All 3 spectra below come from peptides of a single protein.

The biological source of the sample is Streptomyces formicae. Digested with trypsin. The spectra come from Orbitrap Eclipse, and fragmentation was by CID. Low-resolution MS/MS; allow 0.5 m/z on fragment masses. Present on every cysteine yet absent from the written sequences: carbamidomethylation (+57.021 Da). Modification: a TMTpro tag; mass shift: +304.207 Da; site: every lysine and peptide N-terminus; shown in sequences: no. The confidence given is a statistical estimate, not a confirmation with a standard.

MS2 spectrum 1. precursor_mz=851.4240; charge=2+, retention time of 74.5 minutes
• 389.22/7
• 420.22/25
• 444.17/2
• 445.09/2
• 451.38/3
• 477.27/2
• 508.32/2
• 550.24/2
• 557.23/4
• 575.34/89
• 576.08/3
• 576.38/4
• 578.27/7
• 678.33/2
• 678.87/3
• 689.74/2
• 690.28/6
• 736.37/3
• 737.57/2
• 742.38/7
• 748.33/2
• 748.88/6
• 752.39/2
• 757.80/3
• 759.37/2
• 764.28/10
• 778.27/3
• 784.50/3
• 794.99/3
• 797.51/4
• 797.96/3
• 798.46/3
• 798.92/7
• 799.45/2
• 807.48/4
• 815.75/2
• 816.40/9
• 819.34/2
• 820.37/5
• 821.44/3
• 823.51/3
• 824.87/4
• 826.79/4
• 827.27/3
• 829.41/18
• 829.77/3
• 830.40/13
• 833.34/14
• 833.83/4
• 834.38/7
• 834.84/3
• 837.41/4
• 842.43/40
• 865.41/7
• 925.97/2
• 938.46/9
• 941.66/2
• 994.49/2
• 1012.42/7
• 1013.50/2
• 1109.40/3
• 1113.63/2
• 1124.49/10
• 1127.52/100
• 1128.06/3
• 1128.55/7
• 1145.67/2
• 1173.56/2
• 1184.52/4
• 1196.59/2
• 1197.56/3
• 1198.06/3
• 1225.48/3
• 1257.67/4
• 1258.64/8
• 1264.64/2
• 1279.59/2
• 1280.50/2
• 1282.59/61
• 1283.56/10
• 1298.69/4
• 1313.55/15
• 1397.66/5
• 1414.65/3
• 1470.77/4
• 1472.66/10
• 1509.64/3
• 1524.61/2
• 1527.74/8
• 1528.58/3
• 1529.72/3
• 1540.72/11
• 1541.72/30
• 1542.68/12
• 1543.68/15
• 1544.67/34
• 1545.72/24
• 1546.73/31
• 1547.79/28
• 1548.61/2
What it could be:
1. DGTWTFDGETLR	99%
Assigned peaks:
  389.22 y3
  420.22 b1
  477.27 b2
  550.24 a3
  575.34 y5
  578.27 b3
  690.28 y6
  736.37 a4
  764.28 b4
  819.34 y7-H2O
  820.37 y7-NH3
  821.44 y7-NH3 isotope
  842.43 prec-H2O^2+
  865.41 b5
  938.46 y8
  994.49 b6-H2O
  1012.42 b6
  1013.50 b6 isotope
  1124.49 y9
  1127.52 b7
  1184.52 b8
  1225.48 y10
  1264.64 y11-H2O
  1282.59 y11
  1283.56 y11 isotope
  1313.55 b9
  1414.65 b10
  1509.64 b11-H2O
  1527.74 b11
  1528.58 b11 isotope

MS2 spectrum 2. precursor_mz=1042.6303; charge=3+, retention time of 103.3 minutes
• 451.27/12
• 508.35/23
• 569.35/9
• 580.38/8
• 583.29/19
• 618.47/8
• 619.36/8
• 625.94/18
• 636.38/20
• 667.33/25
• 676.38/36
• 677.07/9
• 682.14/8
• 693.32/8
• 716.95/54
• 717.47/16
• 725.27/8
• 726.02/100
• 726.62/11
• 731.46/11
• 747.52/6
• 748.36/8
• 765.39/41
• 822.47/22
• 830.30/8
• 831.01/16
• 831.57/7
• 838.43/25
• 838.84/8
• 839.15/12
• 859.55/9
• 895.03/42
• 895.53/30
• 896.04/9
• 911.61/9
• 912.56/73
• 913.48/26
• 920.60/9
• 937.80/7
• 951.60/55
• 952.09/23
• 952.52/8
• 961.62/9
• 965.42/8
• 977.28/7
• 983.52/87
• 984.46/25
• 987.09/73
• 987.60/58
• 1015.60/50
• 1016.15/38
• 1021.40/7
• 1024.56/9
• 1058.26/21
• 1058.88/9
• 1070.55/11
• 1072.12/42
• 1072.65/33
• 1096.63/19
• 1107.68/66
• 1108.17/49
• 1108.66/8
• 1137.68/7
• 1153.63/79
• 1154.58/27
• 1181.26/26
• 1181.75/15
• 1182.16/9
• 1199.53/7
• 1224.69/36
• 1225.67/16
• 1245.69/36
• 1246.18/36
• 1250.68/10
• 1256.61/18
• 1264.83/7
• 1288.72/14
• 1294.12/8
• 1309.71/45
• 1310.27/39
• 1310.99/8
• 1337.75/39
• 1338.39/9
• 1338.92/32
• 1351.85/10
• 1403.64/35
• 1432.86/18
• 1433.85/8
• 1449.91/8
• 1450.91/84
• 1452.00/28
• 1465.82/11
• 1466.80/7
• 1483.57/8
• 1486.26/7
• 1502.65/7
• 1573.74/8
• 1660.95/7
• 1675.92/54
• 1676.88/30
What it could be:
1. KTLGELTVPLGALAGIAFEQGK	99%
Assigned peaks:
  451.27 y1
  508.35 y2
  569.35 b5^2+
  618.47 y3-H2O
  625.94 b6^2+
  636.38 y3
  676.38 b7^2+
  726.02 b8^2+
  747.52 y4-H2O
  748.36 y4-NH3
  765.39 y4
  831.01 b10^2+
  838.43 y14^2+ or b2
  859.55 b11^2+
  895.03 b12^2+
  912.56 y5
  913.48 y5 isotope
  952.09 b13^2+
  965.42 y6-H2O
  983.52 y6
  984.46 y6 isotope
  987.09 b14^2+
  1015.60 b15^2+
  1072.12 b16^2+
  1096.63 y7
  1107.68 b17^2+
  1137.68 b5
  1153.63 y8
  1154.58 y8 isotope
  1181.26 b18^2+
  1224.69 y9
  1225.67 y9 isotope
  1245.69 b19^2+
  1250.68 b6
  1309.71 b20^2+
  1337.75 y10
  1338.39 b21^2+
  1351.85 b7
  1432.86 b8-H2O
  1450.91 b8
  1452.00 b8 isotope
  1465.82 y12
  1466.80 y12 isotope
  1660.95 b10
  1675.92 y14
  1676.88 y14 isotope

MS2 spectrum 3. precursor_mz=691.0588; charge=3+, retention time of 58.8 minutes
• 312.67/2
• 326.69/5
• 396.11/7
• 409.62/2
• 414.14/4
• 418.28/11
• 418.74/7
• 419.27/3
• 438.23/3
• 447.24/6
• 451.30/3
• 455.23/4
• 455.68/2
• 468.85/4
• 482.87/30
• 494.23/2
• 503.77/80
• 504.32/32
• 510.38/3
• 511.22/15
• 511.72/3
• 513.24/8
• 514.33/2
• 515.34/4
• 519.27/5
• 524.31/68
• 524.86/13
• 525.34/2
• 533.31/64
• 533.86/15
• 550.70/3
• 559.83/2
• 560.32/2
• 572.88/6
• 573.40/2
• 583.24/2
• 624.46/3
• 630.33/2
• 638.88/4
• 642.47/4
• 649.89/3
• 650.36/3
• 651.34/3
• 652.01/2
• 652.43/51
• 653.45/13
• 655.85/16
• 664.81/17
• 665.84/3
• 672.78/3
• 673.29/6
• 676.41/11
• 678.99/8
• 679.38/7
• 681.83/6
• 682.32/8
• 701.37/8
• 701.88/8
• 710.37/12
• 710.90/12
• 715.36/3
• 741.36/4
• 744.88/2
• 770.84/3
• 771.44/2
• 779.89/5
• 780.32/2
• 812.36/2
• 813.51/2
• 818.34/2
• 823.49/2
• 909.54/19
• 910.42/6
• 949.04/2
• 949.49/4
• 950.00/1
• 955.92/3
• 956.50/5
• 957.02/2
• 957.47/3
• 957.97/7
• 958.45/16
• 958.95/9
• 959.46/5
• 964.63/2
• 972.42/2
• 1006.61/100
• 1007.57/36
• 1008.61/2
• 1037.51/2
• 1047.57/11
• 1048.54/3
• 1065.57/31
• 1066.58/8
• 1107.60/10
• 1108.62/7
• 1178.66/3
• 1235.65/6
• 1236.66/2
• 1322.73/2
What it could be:
1. LPHPSGATPPAVEPVAAR	98%
Assigned peaks:
  418.28 b1
  418.74 b5^2+
  455.23 y9^2+
  482.87 b7^2+
  503.77 y10^2+
  513.24 y5
  514.33 y5 isotope
  515.34 b2
  533.31 b8^2+
  630.33 b10^2+
  642.47 y6
  652.43 b3
  653.45 b3 isotope
  710.37 y15^2+
  715.36 b12^2+
  741.36 y7
  779.89 b13^2+
  812.36 y8
  909.54 y9
  910.42 y9 isotope
  964.63 b7
  1006.61 y10
  1007.57 y10 isotope
  1047.57 b8-H2O
  1048.54 b8-H2O isotope
  1065.57 b8
  1066.58 b8 isotope
  1107.60 y11
  1108.62 y11 isotope
  1178.66 y12
  1235.65 y13
  1236.66 y13 isotope
  1322.73 y14

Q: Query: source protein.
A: Tat pathway signal sequence domain protein (KY5_2926, A0A291Q935).

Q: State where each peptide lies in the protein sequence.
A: DGTWTFDGETLR (8-19), KTLGELTVPLGALAGIAFEQGK (33-54), LPHPSGATPPAVEPVAAR (229-246).

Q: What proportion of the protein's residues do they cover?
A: Residues covered: 52; residues in the protein: 293; coverage: 18%.